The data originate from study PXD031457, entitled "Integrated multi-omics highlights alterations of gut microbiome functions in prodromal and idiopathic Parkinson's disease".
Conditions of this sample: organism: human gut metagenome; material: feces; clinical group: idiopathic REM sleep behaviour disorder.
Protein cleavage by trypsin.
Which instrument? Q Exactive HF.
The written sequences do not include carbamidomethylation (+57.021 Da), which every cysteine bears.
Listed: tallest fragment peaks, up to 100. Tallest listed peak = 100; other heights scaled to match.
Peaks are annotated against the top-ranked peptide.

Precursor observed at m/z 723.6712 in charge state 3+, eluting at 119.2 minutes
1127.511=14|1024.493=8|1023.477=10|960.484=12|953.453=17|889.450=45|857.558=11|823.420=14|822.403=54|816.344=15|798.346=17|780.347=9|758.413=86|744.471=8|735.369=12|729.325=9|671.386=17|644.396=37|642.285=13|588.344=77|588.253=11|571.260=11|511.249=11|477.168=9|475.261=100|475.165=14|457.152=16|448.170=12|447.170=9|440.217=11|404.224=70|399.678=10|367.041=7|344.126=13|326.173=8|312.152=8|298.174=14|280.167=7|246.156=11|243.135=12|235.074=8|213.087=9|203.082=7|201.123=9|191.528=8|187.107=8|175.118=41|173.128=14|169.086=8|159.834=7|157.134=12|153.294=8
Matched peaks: y1 +R at 175.12, y2 +A at 246.16, y4 +GT at 404.22, y5 +A at 475.26, y6 +I at 588.34, y8 +SM[Oxidation] at 822.40, y9 +M at 953.45, y10 +A at 1024.49, b7 at 729.33, b8 +S at 816.34, y7-CH4SO at 671.39, y8-CH4SO at 758.41, y9-CH4SO at 889.45, y10-CH4SO at 960.48, b8-H2O at 798.35, b11-H2O at 1127.51, int SL-CO at 173.13, int SL at 201.12, int PD at 213.09, int SM[Oxidation] at 235.07, int LE at 243.14, int PDL at 326.17, int PDLN at 440.22, int PDLNA at 511.25
Rank 1: M[Oxidation]PDLNAASLESAMSM[Oxidation]IAGTAR
Assignment confidence: 0.75
Close rivals: MPDLNAASLESAM[Oxidation]SM[Oxidation]IAGTAR, probability 0.20
Same sequence; the site is what is uncertain.
Precursor neutral mass: 2167.992 Da